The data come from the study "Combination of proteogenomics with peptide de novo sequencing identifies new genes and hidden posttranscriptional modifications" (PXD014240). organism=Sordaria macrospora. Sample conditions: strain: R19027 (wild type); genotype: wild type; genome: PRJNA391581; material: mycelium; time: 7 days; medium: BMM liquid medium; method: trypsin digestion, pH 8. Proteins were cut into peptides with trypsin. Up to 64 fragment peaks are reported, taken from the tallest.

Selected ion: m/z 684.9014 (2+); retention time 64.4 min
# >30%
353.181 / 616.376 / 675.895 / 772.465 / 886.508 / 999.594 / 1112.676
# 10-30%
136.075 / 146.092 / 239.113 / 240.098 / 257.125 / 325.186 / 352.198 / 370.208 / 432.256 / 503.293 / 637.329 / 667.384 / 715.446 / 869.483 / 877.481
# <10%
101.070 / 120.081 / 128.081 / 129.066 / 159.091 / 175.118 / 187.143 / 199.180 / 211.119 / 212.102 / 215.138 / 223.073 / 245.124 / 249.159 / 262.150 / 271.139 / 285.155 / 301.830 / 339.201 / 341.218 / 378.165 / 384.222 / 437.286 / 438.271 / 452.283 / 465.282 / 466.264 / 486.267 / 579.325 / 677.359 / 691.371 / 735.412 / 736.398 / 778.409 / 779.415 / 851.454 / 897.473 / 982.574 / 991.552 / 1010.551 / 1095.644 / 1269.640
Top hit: QQLLNGVIAGLSR
Match confidence: 0.99
Formula: C59H105N19O18 | Calculated monoisotopic mass: 1367.7885 Da | Error: -0.2 ppm | Explained intensity: 82% | Backbone bonds with an ion: 10 of 12 | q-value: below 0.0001 | Protein: Tr-type G domain-containing protein (SMACR_07367, A0A8S8ZKA0) | Residues: 655-667 | Species: Sordaria macrospora | Measured neutral mass: 1367.788 Da | Residues whose order the peaks leave open: G10-L11
Annotated peaks: a(1) at 101.070; int(AG) at 129.066; y(1) at 175.118; b(2)-H2O at 239.113; b(2)-NH3 at 240.098; y(2)-NH3 at 245.124; b(2) at 257.125; y(2) at 262.150; int(NGV) at 271.139; int(LNG) at 285.155; int(LLN) at 341.218; b(3)-H2O at 352.198; b(3)-NH3 at 353.181; b(3) at 370.208; int(LNGV) at 384.222; y(4) at 432.256; b(4)-H2O at 465.282; b(4)-NH3 at 466.264; y(5)-NH3 at 486.267; y(5) at 503.293; b(5)-H2O at 579.325; y(6) at 616.376; b(6)-NH3 at 637.329; prec-H2O 2+ at 675.895; y(7) at 715.446; b(7)-H2O at 735.412; b(7)-NH3 at 736.398; y(8) at 772.465; y(9)-NH3 at 869.483; y(9) at 886.508; y(10)-NH3 at 982.574; y(10) at 999.594; y(11)-NH3 at 1095.644; y(11) at 1112.676
Apparently also in the isolation window: VDYIVTGSWSLK/2 at m/z 684.36, with b(3) at 378.165; y(6) at 677.359; y(7) at 778.409; y(8) at 877.481